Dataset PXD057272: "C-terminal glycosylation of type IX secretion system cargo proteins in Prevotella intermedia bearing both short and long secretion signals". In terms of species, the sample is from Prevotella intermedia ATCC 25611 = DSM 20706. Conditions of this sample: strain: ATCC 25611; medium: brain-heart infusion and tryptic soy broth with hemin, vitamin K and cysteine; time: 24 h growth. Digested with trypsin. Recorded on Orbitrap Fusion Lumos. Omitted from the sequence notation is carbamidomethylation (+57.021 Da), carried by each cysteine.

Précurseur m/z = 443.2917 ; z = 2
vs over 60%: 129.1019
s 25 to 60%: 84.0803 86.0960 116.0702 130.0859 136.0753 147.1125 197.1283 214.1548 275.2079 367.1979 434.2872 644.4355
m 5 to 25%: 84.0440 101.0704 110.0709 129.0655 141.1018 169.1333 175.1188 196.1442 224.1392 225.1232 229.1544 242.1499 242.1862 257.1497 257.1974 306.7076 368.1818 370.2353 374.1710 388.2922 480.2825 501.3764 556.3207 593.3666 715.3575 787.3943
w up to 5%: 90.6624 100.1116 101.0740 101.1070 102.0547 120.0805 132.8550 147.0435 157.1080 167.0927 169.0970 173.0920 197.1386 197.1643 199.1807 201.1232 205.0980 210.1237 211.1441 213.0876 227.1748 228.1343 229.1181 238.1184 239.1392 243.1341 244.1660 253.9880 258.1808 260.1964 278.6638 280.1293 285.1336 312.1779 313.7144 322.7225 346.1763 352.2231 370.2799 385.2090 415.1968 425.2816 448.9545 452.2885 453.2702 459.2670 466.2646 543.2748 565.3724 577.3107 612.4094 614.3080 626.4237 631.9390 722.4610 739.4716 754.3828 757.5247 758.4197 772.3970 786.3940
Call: QIE[+14.0157]ILKK (90%)
Modifications: methylation on E3 | Molecular formula: C41H76N10O11 | Calculated monoisotopic mass: 884.5695 Da | Precursor error: -0.7 ppm | Intensity explained: 64% | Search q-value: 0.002 | Neutral mass: 884.569 Da | Order taken from the database: none
Assigned peaks:
  84.0440 imm(Q-NH3)
  84.0803 imm(K-NH3)
  86.0960 imm(L/I)
  101.0704 a1
  101.1070 imm(K)
  129.1019 y1-H2O
  130.0859 y1-NH3
  147.1125 y1
  199.1807 internal-IL-CO
  214.1548 a2
  224.1392 b2-H2O
  225.1232 b2-NH3
  227.1748 internal-IL
  229.1544 internal-IE[+14.0157]-CO
  239.1392 internal-IE[+14.0157]-H2O
  242.1499 b2
  242.1862 internal-LK
  257.1497 internal-IE[+14.0157]
  257.1974 y2-H2O
  258.1808 y2-NH3
  275.2079 y2
  313.7144 y5-H2O++
  322.7225 y5++
  367.1979 b3-H2O
  368.1818 b3-NH3
  370.2353 b6++
  370.2799 y3-H2O
  385.2090 b3
  388.2922 y3
  434.2872 p-H2O++
  480.2825 b4-H2O
  501.3764 y4
  593.3666 b5-H2O
  626.4237 y5-H2O
  644.4355 y5
  739.4716 b6
  757.5247 y6